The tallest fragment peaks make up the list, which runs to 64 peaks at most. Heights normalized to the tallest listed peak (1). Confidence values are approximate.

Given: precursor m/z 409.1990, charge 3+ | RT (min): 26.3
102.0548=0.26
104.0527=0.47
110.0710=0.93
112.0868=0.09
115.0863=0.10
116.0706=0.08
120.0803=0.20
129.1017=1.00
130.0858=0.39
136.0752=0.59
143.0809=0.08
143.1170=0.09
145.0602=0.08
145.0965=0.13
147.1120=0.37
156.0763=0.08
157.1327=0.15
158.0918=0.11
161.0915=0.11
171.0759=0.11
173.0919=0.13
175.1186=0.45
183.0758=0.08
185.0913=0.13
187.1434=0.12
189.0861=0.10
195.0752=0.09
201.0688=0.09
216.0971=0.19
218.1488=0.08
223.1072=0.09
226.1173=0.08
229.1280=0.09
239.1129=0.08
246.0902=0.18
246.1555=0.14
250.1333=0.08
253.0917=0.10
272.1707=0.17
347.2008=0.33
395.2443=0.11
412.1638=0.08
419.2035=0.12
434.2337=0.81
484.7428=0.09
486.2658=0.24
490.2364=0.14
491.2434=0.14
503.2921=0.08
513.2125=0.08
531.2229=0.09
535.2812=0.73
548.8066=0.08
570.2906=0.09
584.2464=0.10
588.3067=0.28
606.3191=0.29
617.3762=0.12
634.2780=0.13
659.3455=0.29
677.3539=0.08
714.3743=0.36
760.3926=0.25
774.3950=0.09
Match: MNTTTAATSTAR
Assignment confidence: almost certain, 99%
Molecular formula: C47H84N16O20S; Theoretical neutral mass: 1224.5769 Da; Error: -1.4 ppm; Cleavages seen: 8 of 11; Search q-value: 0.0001; Organism: Vibrio cholerae
Fragment ions: 434.2337 [y_4] | 535.2812 [y_5] | 104.0527 [imm. M] | 175.1186 [y_1] | 347.2008 [y_3] | 606.3191 [y_6] | 659.3455 [y_7-H2O] | 588.3067 [y_6-H2O] | 760.3926 [y_8-H2O] | 246.0902 [b_2] | 246.1555 [y_2] | 158.0918 [y_1-NH3] | 229.1280 [y_2-NH3] | 112.0868 [imm. R-NH3] | 531.2229 [b_5-H2O] | 677.3539 [y_7]

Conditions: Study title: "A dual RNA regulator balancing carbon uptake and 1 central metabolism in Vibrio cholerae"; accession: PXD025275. Organism(s): Vibrio cholerae O1 biovar El Tor str. N16961. Conditions of this sample: material: cell lysate immunoprecipitate; genotype: wild type with SPA-tagged vcdP over-expression plasmid; treatment: anti-FLAG pull-down; medium: LB; time: mid-log phase. Protein cleavage by trypsin. The measurements used Q Exactive Plus as the mass spectrometer and HCD for fragmentation.